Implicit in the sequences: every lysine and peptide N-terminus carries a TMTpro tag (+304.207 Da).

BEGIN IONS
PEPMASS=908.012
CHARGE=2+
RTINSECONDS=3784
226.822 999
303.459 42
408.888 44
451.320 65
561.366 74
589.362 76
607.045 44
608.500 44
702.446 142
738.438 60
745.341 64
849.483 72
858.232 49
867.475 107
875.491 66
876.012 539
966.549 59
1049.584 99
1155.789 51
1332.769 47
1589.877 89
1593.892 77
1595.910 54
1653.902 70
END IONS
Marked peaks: {"451.320": "y1 +K", "738.438": "y4 +GET", "867.475": "y5 +E", "966.549": "y6 +V", "589.362": "b3 +NGL", "702.446": "b4 +L", "849.483": "b5 +M[Oxidation]", "1049.584": "y7-CH4SO", "1332.769": "y10-CH4SO", "561.366": "a3", "876.012": "p-CH4SO++"}
Interpretation: NGLLM[Oxidation]VEGETK (confident)
Modified residues: oxidation on M5
Chemical formula: C66[13C]14H137N15[15N]4O25S
Theoretical neutral mass: 1814.0105 Da
Intensity explained: 44%
Bond coverage: 6 of 10
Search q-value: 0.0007
Source protein: Polyribonucleotide nucleotidyltransferase (pnp, Q6MMS2)
Location: 181-191
Precursor neutral mass: 1814.009 Da

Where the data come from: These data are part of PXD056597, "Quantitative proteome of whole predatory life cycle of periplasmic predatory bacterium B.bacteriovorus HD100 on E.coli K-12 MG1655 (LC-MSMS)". Material from Bdellovibrio bacteriovorus HD100 was analysed. Sample conditions: strain: HD100 and K-12 MG1655; material: cell pellet; genotype: wild type; medium: Ca/HEPES buffer. The proteins were cleaved with trypsin. Which instrument? Orbitrap Fusion Lumos.